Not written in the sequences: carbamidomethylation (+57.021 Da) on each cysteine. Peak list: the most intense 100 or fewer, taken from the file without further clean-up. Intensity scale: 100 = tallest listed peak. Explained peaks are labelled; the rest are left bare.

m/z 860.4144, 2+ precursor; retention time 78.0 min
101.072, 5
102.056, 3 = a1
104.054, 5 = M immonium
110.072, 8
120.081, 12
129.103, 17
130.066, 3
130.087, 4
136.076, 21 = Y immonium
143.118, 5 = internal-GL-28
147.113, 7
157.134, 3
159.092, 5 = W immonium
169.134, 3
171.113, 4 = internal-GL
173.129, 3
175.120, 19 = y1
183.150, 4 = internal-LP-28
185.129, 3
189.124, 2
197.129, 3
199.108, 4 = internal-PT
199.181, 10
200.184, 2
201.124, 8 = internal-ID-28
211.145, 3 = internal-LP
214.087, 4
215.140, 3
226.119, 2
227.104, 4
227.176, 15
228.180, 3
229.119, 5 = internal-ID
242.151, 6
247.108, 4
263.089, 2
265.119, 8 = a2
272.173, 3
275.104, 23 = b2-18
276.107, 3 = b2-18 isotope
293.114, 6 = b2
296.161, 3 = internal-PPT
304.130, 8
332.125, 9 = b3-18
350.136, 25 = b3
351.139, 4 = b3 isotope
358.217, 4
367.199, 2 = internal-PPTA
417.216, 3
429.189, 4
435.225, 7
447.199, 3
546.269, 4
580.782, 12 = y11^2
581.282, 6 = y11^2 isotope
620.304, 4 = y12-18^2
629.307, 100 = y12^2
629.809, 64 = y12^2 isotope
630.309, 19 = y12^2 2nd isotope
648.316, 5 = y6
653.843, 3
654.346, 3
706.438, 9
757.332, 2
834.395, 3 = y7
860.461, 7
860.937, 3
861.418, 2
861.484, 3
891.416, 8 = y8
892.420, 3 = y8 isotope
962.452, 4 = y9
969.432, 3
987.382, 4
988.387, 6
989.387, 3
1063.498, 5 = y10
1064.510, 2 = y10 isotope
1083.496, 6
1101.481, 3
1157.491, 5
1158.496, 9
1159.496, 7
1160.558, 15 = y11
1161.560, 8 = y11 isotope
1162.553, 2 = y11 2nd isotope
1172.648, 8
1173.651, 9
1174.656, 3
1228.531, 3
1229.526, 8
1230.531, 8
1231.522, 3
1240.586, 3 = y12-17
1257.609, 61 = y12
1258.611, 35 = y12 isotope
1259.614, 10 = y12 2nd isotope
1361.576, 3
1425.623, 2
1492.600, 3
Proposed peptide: EYGLPPTAGWGMGIDR [99%]
Modifications: none
Elemental formula: C77H114N20O23S
Theoretical neutral mass: 1718.8086 Da
Explained intensity: 65%
Protein: Lysine--tRNA ligase (KARS1, Q15046)
Location: 538-553
Order not shown by the fragments: E1-Y2, G11-D15

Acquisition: Material from Homo sapiens was analysed. Recorded for this sample: material: bladder tissue; method: LC-MS/MS, Q Exactive HF. Dissociation method: HCD.